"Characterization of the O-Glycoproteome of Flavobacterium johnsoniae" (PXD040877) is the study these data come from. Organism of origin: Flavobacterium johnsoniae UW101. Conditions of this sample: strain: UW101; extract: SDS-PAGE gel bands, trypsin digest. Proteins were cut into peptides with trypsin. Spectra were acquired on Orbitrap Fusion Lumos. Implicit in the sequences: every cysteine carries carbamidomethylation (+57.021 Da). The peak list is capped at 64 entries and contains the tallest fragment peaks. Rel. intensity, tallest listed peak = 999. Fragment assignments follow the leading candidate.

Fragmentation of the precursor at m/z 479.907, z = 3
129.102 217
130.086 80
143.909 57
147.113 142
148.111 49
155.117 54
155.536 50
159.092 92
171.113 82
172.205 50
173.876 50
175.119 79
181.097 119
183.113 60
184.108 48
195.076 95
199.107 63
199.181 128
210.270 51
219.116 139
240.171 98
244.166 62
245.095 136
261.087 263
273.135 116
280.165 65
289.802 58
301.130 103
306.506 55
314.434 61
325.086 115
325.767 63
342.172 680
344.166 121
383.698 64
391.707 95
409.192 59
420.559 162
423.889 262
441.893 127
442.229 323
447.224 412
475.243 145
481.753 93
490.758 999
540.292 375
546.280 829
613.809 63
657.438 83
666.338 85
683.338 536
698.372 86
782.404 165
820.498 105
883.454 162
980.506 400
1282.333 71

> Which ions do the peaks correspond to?
175.12 [y1 +R]; 475.24 [y3 +NW]; 546.28 [y4 +A]; 683.34 [y5 +H]; 342.17 [y5²⁺]; 782.40 [y6 +V]; 391.71 [y6²⁺]; 883.45 [y7 +T]; 442.23 [y7²⁺]; 980.51 [y8 +P]; 490.76 [y8²⁺]; 540.29 [y9²⁺ +V]; 613.81 [y10²⁺ +M[Oxidation]]; 441.89 [y11³⁺ +P]; 481.75 [y8-H2O²⁺]; 195.08 [b2-NH3]; 184.11 [a2]; 171.11 [int. PT-CO]; 181.10 [int. PT-H2O]; 199.11 [int. PT]; 245.10 [int. PM[Oxidation]]; 273.14 [int. NW-CO]; 301.13 [int. NW]; 344.17 [int. PM[Oxidation]V]; 159.09 [imm. W]

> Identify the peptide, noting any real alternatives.
NPM[Oxidation]VPTVHANWR
Match probability: 99%